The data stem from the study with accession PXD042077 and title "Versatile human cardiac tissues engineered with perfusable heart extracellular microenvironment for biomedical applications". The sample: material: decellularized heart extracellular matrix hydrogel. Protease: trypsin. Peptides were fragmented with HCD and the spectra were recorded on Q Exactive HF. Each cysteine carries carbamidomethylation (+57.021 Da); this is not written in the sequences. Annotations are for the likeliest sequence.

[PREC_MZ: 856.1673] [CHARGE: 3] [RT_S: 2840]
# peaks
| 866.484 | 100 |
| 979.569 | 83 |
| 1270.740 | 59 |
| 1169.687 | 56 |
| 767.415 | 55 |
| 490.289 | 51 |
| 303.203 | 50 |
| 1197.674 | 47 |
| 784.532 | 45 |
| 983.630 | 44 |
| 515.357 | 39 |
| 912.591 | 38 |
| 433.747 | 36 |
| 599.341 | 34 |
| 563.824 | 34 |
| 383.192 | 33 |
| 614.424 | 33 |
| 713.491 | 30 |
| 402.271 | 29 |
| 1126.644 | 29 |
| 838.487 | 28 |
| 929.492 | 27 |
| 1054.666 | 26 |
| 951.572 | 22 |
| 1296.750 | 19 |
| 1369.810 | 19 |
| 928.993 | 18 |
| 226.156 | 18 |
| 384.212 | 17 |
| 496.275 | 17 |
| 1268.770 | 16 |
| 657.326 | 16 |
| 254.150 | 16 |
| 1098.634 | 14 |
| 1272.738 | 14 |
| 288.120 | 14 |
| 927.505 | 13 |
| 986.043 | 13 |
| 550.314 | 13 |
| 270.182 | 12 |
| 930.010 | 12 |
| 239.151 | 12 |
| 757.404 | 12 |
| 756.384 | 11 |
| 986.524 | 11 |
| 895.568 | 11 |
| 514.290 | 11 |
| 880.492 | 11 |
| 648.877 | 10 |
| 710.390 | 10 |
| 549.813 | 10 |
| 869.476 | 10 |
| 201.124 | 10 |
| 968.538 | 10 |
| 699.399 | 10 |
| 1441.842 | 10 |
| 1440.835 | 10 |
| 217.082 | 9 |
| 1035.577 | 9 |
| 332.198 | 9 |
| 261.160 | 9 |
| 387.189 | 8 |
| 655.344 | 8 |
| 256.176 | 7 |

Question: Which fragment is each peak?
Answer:
201.124  int. VT
217.082  int. TD
239.151  b2-NH3
256.176  b2
261.160  int. LF
270.182  int. GVL
288.120  int. TDA
303.203  y3
332.198  int. LFA
384.212  b9++
387.189  int. AVTD
402.271  y4
433.747  b10++
490.289  b11++
515.357  y5
563.824  b12++
599.341  b13++
614.424  y6
648.877  b14++
699.399  b15++
710.390  b8
713.491  y7
767.415  b9
784.532  y8
838.487  a10
866.484  b10
895.568  y9-NH3
912.591  y9
927.505  b20++
951.572  a11
979.569  b11
983.630  y10
1054.666  y11
1098.634  y24-H2O++
1126.644  b12
1169.687  y12
1197.674  b13
1270.740  y13
1296.750  b14
1369.810  y14
1440.835  y15
1441.842  y15 13C

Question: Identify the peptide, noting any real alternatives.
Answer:
1. VRPASAGAGVLFAVTDAAQAVVLVGVK 99%

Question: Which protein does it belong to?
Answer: Collagen alpha-1(XVIII) chain (COL18A1, A0A286ZIL9), residues 523 to 549 (other genes whose proteins hold it: 16).

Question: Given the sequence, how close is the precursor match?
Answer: The mass error is +6.2 ppm, as the calculated m/z is 856.1620.